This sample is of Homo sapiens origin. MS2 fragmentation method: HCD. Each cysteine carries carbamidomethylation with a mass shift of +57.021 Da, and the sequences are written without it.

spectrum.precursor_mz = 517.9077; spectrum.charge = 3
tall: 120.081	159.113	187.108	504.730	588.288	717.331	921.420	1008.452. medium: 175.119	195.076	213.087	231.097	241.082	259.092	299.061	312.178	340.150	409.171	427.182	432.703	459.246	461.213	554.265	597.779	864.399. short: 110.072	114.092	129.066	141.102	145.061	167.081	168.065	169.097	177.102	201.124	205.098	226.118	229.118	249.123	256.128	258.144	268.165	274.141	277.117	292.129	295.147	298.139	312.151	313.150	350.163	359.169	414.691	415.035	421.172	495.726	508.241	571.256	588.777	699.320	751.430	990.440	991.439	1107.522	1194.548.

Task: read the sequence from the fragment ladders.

Precursor record: m/z 517.9077 | charge 3+ | neutral mass 1550.701 Da.

y-ion series, C-terminus onward, starting at 19.018 (water plus a proton):
y1 175.119: +156.101 = R
y2 312.178: +137.059 = H
y3 459.246: +147.068 = F
y4 588.288: +129.042 = E
y5 717.331: +129.043 = E
y6 864.399: +147.068 = F
y7 921.420: +57.021 = G
y8 1008.452: +87.032 = S
y9 1107.522: +99.070 = V
y10 1194.548: +87.026 = S
The last y ion falls 357.16 short of MH+, which corresponds to an unresolved gap

So far the sequence reads <gap 357.16>SVSGFEEFHR, with masses in place of the unread parts.

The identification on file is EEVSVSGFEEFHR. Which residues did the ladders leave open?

EEV accounts for the 357.16 gap (calc. 357.154).
Total: 1550.700 Da calculated, 1550.701 Da from the precursor.

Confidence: 99%
What each peak is:
| m/z | ion |
|---|---|
| 110.072 | Imm-H |
| 120.081 | Imm-F |
| 145.061 | int. SG |
| 159.113 | int. VS-CO |
| 169.097 | int. VS-H2O |
| 175.119 | y1+ |
| 177.102 | int. GF-CO |
| 187.108 | int. VS |
| 201.124 | int. EV-CO |
| 205.098 | int. GF |
| 229.118 | int. EV |
| 231.097 | a2+ |
| 241.082 | b2-H2O+ |
| 249.123 | int. FE-CO |
| 256.128 | int. SVS-H2O |
| 259.092 | b2+ |
| 274.141 | int. SVS |
| 277.117 | int. FE |
| 292.129 | int. SGF |
| 295.147 | y2-NH3+ |
| 312.178 | y2+ |
| 340.150 | b3-H2O+ |
| 350.163 | y5-H2O++ |
| 359.169 | y5++ |
| 421.172 | int. SGFE |
| 427.182 | b4-H2O+ |
| 432.703 | y6++ |
| 459.246 | y3+ |
| 461.213 | y7++ |
| 495.726 | y8-H2O++ |
| 504.730 | y8++ |
| 554.265 | y9++ |
| 571.256 | y4-NH3+ |
| 588.288 | y4+ |
| 588.777 | y10-H2O++ |
| 597.779 | y10++ |
| 699.320 | y5-H2O+ |
| 717.331 | y5+ |
| 864.399 | y6+ |
| 921.420 | y7+ |
| 990.440 | y8-H2O+ |
| 991.439 | y8-H2O+ 13C |
| 1008.452 | y8+ |
| 1107.522 | y9+ |
| 1194.548 | y10+ |